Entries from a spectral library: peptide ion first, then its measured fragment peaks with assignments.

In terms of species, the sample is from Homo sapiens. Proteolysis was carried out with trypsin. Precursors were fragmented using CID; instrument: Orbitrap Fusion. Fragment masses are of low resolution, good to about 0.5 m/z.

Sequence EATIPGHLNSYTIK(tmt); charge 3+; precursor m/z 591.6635
245.11|2
284.15|3 b3-H2O
295.72|3 y3 2+
351.17|4
369.14|7
375.35|3
376.19|47 y1
377.16|6 y1 M+1
379.21|5
387.19|2
397.13|13 b4-H2O
398.14|2 b4-H2O M+1
415.15|3 b4
447.43|2
471.26|4
489.33|19 y2
490.35|3 y2 M+1
491.27|2
501.15|2
505.40|3
519.11|3
526.79|4
542.88|2
546.15|5
554.69|2
569.42|3 b6
570.27|2
574.01|16
574.88|3
576.42|3
578.34|4
579.76|82
580.75|3
582.68|4
583.35|7
585.70|16 precursor-H2O 3+
586.64|2
596.97|3
615.53|2
620.64|4
625.01|6
627.72|2
633.94|20 b12-H2O 2+
642.90|8 b12 2+
652.26|4
666.26|2
671.04|12 y10-H2O 2+
671.94|3
680.01|100 y10 2+
681.47|24
690.54|14 b13-H2O 2+
699.48|7 b13 2+
707.64|2
736.59|6
741.29|2
753.45|2 y4
787.09|11 y12 2+
845.55|2
870.30|2
894.93|2
984.44|2
1002.47|3 b10-H2O
1165.56|3 b11-H2O
1248.52|2
P(correct): 0.99